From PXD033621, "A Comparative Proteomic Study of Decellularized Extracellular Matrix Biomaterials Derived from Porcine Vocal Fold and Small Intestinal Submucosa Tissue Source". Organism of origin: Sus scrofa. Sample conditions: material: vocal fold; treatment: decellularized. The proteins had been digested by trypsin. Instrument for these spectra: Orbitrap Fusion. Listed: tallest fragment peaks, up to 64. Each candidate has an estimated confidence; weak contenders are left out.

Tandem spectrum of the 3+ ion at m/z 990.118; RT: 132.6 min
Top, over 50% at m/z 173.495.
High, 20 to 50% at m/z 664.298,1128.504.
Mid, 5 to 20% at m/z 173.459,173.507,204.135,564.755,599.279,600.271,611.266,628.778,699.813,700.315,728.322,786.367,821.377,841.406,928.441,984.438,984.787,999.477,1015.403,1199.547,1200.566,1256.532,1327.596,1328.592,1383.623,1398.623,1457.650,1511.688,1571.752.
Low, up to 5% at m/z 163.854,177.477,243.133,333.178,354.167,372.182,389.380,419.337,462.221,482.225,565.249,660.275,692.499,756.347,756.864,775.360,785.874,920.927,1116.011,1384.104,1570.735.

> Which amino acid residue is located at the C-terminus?
Lysine [K].

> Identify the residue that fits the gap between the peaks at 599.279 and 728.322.
A difference of 129.043 is observed; it matches glutamate (E), residue mass 129.043.

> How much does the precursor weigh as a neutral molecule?
From (m/z − 1.00728) × 3 we get 2967.332 Da.

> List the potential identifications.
{"[Gln->pyro-Glu]-QLEQEKC[Carboxymethyl]DIQAALEEAEASLEHEEGK": "confident, 99%"}

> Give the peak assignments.
204.135 y2 | 333.178 y3 | 462.221 y4 | 599.279 y5 | 728.322 y6 | 841.406 y7 | 928.441 y8 | 999.477 y9 | 1199.547 y11 | 600.271 y11(2+) | 1328.592 y12 | 1457.650 y13 | 1570.735 y14 | 785.874 y14(2+) | 821.377 y15(2+) | 354.167 b3 | 482.225 b4 | 611.266 b5 | 1015.403 b8 | 1128.504 b9 | 564.755 b9(2+) | 1256.532 b10 | 628.778 b10(2+) | 1327.596 b11 | 664.298 b11(2+) | 1398.623 b12 | 699.813 b12(2+) | 1511.688 b13 | 756.347 b13(2+) | 920.927 b16(2+) | 984.438 precursor-NH3(3+) | 243.133 int. LE | 700.315 b12(2+) 13C

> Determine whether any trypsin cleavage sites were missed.
Uncut after K6; total 1.

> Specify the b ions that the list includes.
b3, b4, b5, b8, b9, b10, b11, b12, b13 and b16.

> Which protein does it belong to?
Myosin heavy chain 8 (MYH8, A0A8W4FM10), residues 1529 to 1554.

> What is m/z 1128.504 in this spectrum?
Assignment for m/z 1128.504: b9, i.e. the first 9 residues (QLEQEKCDI), charge 1+.